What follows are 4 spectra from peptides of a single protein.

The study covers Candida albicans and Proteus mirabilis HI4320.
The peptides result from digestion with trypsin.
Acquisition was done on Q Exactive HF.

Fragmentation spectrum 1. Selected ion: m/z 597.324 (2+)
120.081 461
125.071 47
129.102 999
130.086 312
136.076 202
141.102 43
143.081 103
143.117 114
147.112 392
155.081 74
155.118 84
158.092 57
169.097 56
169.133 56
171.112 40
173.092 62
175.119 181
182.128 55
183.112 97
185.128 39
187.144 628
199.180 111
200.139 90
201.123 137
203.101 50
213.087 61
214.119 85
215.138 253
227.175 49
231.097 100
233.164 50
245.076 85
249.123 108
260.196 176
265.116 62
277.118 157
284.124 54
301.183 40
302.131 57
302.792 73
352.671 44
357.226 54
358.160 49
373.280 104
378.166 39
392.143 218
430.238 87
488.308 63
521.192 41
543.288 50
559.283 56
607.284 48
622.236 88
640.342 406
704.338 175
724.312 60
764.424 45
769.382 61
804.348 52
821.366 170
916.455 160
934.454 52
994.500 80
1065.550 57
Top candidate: KATEFEDILK [99%]
Marked peaks: 147.112 y1+; 260.196 y2+; 373.280 y3+; 488.308 y4+; 764.424 y6+; 994.500 y8+; 1065.550 y9+; 200.139 b2+; 301.183 b3+; 430.238 b4+; 821.366 b7+; 934.454 b8+; 129.102 y1-H2O+; 130.086 y1-NH3+; 182.128 b2-H2O+; 183.112 b2-NH3+; 559.283 b5-H2O+; 804.348 b7-NH3+; 916.455 b8-H2O+; 358.160 int. EDI; 378.166 int. TEF; 392.143 int. FED; 120.081 Imm-F

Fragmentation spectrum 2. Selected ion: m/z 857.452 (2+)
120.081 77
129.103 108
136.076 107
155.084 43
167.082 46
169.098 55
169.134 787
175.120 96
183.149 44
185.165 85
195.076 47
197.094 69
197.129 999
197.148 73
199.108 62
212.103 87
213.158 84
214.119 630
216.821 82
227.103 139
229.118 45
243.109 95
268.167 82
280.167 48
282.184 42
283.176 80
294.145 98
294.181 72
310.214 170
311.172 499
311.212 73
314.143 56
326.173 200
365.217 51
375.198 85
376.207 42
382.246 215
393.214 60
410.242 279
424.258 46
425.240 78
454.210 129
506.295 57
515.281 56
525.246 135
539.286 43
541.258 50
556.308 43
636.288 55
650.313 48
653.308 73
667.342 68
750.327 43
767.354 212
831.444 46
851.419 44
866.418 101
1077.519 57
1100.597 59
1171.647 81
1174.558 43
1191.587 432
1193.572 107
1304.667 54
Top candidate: VNPVIPEVVNQAC(cam)FK [99%]
Marked peaks: 294.181 y2+; 454.210 y3+; 525.246 y4+; 653.308 y5+; 767.354 y6+; 866.418 y7+; 1191.587 y10+; 1304.667 y11+; 214.119 b2+; 311.172 b3+; 410.242 b4+; 129.103 y1-H2O+; 636.288 y5-NH3+; 750.327 y6-NH3+; 1077.519 y9-NH3+; 1174.558 y10-NH3+; 197.094 b2-NH3+; 294.145 b3-NH3+; 393.214 b4-NH3+; 506.295 b5-NH3+; 1171.647 b11-H2O+; 283.176 a3+; 382.246 a4+; 169.134 int. PV-CO; 185.165 int. VI-CO; 197.129 int. PV; 199.108 int. PE-CO; 212.103 int. NP; 213.158 int. VI; 227.103 int. PE; 229.118 int. EV; 243.109 int. NQ; 310.214 int. PVI; 326.173 int. PEV; 424.258 int. NPVI; 425.240 int. PEVV; 539.286 int. PEVVN; 667.342 int. PEVVNQ; 120.081 Imm-F

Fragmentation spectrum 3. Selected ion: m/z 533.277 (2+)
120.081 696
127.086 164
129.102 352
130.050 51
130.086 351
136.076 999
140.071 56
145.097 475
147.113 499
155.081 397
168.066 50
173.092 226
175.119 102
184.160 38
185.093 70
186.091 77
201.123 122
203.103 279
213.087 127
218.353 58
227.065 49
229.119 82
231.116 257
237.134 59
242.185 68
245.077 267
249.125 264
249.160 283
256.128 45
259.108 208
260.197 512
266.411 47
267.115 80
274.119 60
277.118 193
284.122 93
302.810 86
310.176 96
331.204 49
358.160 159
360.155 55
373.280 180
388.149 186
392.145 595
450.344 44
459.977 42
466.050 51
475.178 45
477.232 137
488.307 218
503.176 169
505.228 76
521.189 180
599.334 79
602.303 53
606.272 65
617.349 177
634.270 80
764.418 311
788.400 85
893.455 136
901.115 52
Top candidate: ATEFEDILK [99%]
Marked peaks: 147.113 y1+; 260.197 y2+; 373.280 y3+; 488.307 y4+; 617.349 y5+; 764.418 y6+; 893.455 y7+; 173.092 b2+; 129.102 y1-H2O+; 130.086 y1-NH3+; 242.185 y2-H2O+; 599.334 y5-H2O+; 155.081 b2-H2O+; 284.122 b3-H2O+; 145.097 a2+; 358.160 int. EDI; 392.145 int. FED; 505.228 int. FEDI; 521.189 int. EFED; 120.081 Imm-F

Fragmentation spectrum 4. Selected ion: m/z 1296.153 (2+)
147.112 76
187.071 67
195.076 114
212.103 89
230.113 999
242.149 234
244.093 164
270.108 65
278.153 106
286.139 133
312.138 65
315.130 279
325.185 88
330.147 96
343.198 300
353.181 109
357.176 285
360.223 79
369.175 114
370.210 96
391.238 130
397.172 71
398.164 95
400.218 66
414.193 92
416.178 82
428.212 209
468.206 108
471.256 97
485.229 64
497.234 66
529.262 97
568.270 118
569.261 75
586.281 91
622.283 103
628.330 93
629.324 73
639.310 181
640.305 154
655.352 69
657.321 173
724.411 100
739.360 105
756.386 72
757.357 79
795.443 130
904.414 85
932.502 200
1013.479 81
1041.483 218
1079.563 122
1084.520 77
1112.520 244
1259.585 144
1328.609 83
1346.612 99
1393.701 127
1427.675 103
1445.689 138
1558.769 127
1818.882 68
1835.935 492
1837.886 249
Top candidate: TQLQDAVPMTLGQEFHAFSVLMK [99%]
Marked peaks: 147.112 y1+; 278.153 y2+; 391.238 y3+; 724.411 y6+; 795.443 y7+; 932.502 y8+; 1079.563 y9+; 1393.701 y12+; 1835.935 y16+; 230.113 b2+; 343.198 b3+; 471.256 b4+; 586.281 b5+; 657.321 b6+; 756.386 b7+; 1818.882 y16-NH3+; 212.103 b2-H2O+; 325.185 b3-H2O+; 568.270 b5-H2O+; 569.261 b5-NH3+; 639.310 b6-H2O+; 640.305 b6-NH3+; 739.360 b7-NH3+; 629.324 a6+; 187.071 int. DA; 242.149 int. QL; 244.093 int. QD; 286.139 int. DAV; 312.138 int. PMT-H2O; 315.130 int. QDA; 330.147 int. PMT; 357.176 int. LQD; 370.210 int. QLQ; 400.218 int. TLGQ; 428.212 int. LQDA

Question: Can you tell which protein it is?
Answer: Aspartate ammonia-lyase (aspA, B4EXE5, Proteus mirabilis).

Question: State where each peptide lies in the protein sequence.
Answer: KATEFEDILK (177-186), ATEFEDILK (178-186), TQLQDAVPMTLGQEFHAFSVLMK (190-212), VNPVIPEVVNQACFK (328-342).

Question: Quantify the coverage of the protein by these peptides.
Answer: Of 474 residues, they cover 48 (10%).